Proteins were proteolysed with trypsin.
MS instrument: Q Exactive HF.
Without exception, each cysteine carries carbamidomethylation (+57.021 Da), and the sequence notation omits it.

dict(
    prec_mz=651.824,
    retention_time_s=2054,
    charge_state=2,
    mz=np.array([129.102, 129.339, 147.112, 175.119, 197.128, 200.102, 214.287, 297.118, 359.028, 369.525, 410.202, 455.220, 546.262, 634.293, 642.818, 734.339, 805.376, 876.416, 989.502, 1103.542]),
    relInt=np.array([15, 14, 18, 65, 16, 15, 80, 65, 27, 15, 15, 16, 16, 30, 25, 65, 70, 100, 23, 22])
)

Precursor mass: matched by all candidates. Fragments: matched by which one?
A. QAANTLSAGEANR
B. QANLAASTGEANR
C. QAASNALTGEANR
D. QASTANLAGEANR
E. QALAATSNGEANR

B; QANLAASTGEANR.

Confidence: 99%
Labelled peaks: 175.119 -> y1; 546.262 -> y5; 734.339 -> y7; 805.376 -> y8; 876.416 -> y9; 989.502 -> y10; 1103.542 -> y11; 200.102 -> b2; 297.118 -> b3-NH3; 410.202 -> b4-NH3; 642.818 -> precursor-H2O++